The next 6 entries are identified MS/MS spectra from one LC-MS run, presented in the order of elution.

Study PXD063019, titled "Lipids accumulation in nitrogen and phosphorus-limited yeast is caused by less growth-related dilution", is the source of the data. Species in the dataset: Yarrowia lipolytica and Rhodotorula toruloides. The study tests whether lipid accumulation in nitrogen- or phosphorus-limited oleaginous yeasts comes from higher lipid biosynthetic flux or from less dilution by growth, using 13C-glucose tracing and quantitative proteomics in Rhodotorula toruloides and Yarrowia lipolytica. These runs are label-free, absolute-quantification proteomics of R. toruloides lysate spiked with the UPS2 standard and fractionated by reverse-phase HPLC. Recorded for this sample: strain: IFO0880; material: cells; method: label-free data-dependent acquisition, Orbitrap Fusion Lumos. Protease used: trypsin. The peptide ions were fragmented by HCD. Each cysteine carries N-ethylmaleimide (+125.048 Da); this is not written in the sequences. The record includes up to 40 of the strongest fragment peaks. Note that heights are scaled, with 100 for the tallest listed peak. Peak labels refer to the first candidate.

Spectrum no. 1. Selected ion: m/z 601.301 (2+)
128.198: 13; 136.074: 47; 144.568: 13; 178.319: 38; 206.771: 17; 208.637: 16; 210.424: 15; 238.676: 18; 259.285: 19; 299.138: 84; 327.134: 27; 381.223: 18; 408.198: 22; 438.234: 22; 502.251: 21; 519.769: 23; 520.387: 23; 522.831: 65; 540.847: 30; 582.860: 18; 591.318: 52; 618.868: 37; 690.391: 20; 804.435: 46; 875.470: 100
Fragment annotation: {"591.318": "y5+", "690.391": "y6+", "804.435": "y7+", "875.470": "y8+", "438.234": "y8++", "519.769": "y9++", "327.134": "b2+", "299.138": "a2+", "136.074": "Y immonium"}
First choice: YYANVSSNRK (confident)
Formula: C52H80N16O17
Residues whose order the peaks leave open: S6-K10

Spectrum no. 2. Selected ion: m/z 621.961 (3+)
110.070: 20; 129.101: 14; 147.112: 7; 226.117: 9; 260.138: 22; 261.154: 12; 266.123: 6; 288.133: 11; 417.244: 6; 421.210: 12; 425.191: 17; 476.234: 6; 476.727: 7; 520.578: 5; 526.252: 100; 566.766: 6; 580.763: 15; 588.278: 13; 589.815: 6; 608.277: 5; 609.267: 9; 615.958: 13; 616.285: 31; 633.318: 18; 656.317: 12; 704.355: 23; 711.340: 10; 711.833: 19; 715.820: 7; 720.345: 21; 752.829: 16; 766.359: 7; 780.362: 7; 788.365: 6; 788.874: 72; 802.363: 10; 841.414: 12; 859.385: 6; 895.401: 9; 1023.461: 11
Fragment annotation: {"147.112": "y1+", "261.154": "y2+", "417.244": "y4+", "633.318": "y6+", "704.355": "y7+", "841.414": "y8+", "421.210": "y8++", "656.317": "y12++", "720.345": "y13++", "788.874": "y14++", "526.252": "y14+++", "588.278": "y15+++", "288.133": "b2+", "425.191": "b3+", "766.359": "b6+", "895.401": "b7+", "1023.461": "b8+", "580.763": "b9++", "616.285": "b10++", "752.829": "b13++", "802.363": "b14++", "859.385": "b15++", "129.101": "y1-H2O+", "476.234": "y9-H2O++", "476.727": "y9-NH3++", "711.340": "y13-H2O++", "711.833": "y13-NH3++", "780.362": "y14-NH3++", "260.138": "a2+", "615.958": "p-H2O+++", "266.123": "int HQ", "110.070": "H immonium"}
First choice: TWHQNVEQHASEGVNK (confident)
Formula: C79H118N26O27
Residues whose order the peaks leave open: N5-V6, S11-E12

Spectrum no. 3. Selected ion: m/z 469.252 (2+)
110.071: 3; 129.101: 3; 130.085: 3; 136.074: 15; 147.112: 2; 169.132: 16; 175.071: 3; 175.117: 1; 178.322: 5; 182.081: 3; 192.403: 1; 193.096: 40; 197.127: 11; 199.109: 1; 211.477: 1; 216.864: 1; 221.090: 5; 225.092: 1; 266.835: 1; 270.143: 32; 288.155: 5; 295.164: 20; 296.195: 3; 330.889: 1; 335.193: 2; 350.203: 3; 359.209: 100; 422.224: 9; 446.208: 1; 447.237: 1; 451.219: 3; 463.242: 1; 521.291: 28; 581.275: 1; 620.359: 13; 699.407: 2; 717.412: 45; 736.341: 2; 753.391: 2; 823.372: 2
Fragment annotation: {"147.112": "y1+", "335.193": "y3+", "422.224": "y4+", "521.291": "y5+", "620.359": "y6+", "717.412": "y7+", "359.209": "y7++", "221.090": "b2+", "129.101": "y1-H2O+", "130.085": "y1-NH3+", "699.407": "y7-H2O+", "350.203": "y7-H2O++", "193.096": "a2+", "169.132": "int PV-CO", "197.127": "int PV", "270.143": "int VST-H2O", "288.155": "int VST", "296.195": "int PVV", "136.074": "Y immonium"}
First choice: GYPVVSTSK (confident)
Formula: C42H68N10O14
Residues whose order the peaks leave open: G1-Y2, T7-S8

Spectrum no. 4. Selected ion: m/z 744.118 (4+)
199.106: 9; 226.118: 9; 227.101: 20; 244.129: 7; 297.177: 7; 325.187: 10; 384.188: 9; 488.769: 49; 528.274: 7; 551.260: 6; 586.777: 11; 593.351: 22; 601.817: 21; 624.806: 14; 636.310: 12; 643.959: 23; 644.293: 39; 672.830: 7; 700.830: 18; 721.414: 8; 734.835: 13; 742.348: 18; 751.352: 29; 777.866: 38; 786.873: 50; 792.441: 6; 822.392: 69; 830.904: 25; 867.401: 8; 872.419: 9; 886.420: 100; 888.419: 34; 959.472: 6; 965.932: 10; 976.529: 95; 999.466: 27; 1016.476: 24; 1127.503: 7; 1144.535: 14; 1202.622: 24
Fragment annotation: {"593.351": "y5+", "297.177": "y5++", "721.414": "y6+", "792.441": "y7+", "976.529": "y9+", "488.769": "y9++", "1202.622": "y11+", "601.817": "y11++", "867.401": "b9+", "551.260": "b11++", "586.777": "b12++", "636.310": "b13++", "700.830": "b14++", "751.352": "b15++", "786.873": "b16++", "822.392": "b17++", "886.420": "b18++", "999.466": "b20++", "742.348": "b15-H2O++", "777.866": "b16-H2O++", "199.106": "int PE-CO", "226.118": "int QP", "227.101": "int PE", "244.129": "int TAA", "384.188": "int PSAQ"}
First choice: (-17.03)-QSDARPASAPHAVETAAQPEPSAQPALHR (probable)
Formula: C126H197N41O43
Residues whose order the peaks leave open: Q1-A9, P10-H11, P19-E20, P21-S22, P25-R29

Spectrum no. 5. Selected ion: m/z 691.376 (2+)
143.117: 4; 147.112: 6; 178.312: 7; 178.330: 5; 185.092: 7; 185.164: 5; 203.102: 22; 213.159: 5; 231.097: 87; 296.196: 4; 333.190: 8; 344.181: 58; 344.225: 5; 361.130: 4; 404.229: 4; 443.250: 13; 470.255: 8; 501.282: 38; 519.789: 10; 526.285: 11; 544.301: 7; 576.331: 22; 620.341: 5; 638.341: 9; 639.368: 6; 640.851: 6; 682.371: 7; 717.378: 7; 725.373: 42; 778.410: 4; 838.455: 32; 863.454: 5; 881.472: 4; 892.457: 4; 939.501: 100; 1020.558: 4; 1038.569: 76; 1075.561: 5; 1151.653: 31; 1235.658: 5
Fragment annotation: {"147.112": "y1+", "333.190": "y2+", "404.229": "y3+", "501.282": "y4+", "638.341": "y5+", "725.373": "y6+", "838.455": "y7+", "939.501": "y8+", "470.255": "y8++", "1038.569": "y9+", "519.789": "y9++", "1151.653": "y10+", "576.331": "y10++", "640.851": "y11++", "231.097": "b2+", "344.181": "b3+", "443.250": "b4+", "544.301": "b5+", "881.472": "b8+", "1020.558": "y9-H2O+", "526.285": "b5-H2O+", "639.368": "b6-H2O+", "863.454": "b8-H2O+", "203.102": "a2+", "682.371": "p-H2O++", "185.164": "int IV-CO", "213.159": "int IV"}
First choice: TEIVTISHPAWK (confident)
Formula: C64H100N16O18
Residues whose order the peaks leave open: none

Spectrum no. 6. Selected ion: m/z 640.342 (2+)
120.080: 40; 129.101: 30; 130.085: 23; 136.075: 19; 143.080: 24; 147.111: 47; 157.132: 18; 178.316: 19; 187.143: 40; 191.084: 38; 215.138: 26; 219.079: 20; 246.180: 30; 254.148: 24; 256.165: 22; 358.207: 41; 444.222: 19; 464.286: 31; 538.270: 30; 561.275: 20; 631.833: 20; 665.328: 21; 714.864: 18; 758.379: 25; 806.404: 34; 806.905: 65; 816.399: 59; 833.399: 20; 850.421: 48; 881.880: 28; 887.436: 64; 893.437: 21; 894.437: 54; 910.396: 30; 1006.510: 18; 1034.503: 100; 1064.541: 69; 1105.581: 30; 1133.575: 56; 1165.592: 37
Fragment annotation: {"147.111": "y1+", "246.180": "y2+", "464.286": "y4+", "816.399": "b7+", "887.436": "b8+", "444.222": "b8++", "1034.503": "b9+", "1133.575": "b10+", "129.101": "y1-H2O+", "130.085": "y1-NH3+", "1006.510": "a9+", "1105.581": "a10+", "631.833": "p-NH3++", "120.080": "F immonium", "136.075": "Y immonium"}
First choice: RYPGNLDAFVK (probable)
Formula: C59H90N16O16
Residues whose order the peaks leave open: R1-D7